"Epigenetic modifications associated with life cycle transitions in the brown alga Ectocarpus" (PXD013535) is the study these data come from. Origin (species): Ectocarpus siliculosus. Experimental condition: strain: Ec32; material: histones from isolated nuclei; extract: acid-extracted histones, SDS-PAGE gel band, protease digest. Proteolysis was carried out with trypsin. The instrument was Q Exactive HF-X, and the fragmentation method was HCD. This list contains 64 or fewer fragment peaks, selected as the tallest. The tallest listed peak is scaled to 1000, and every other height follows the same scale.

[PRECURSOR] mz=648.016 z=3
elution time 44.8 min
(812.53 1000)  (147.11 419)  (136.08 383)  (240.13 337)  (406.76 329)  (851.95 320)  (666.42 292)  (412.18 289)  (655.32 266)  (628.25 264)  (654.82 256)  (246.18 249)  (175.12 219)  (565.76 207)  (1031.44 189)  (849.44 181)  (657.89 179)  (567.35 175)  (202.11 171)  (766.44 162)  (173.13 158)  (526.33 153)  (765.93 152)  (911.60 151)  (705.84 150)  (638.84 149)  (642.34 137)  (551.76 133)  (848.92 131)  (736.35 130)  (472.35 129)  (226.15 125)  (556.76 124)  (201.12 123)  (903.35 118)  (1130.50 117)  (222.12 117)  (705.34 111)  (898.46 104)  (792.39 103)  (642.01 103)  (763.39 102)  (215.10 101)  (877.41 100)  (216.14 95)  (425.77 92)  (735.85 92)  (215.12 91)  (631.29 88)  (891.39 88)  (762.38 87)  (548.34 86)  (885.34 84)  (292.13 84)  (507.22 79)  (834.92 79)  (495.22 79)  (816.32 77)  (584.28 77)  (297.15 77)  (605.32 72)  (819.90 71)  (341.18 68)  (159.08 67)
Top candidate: [-17.0265]-QKGDTDMGSKVPKDILVK [0.99]
Chemical formula: C84H144N22O28S
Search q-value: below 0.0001
Protein: Manganese stabilising protein (PsbO, D8LG03)
Location: 300-317
Taxon: Ectocarpus siliculosus
Observed mass: 1941.026 Da
Peak labels:
m/z 147.11: y1
m/z 216.14: SK internal
m/z 222.12: b2-18
m/z 226.15: PK internal
m/z 240.13: b2
m/z 246.18: y2
m/z 297.15: b3
m/z 341.18: PKD internal
m/z 406.76: y7^2
m/z 412.18: b4
m/z 472.35: y4
m/z 495.22: b5-18
m/z 507.22: b10-18^2
m/z 556.76: b11-18^2
m/z 565.76: b11^2
m/z 628.25: b6
m/z 642.01: precursor-18^3
m/z 642.34: precursor-17^3
m/z 657.89: y12^2
m/z 666.42: PKDILV internal
m/z 735.85: b14^2
m/z 736.35: b14^2 13C
m/z 765.93: y14^2
m/z 766.44: y14^2 13C
m/z 792.39: b15^2
m/z 812.53: y7
m/z 816.32: b8
m/z 848.92: b16^2
m/z 851.95: y16^2
m/z 885.34: b9-18
m/z 898.46: b17^2
m/z 903.35: b9
m/z 911.60: y8
m/z 1031.44: b10
m/z 1130.50: b11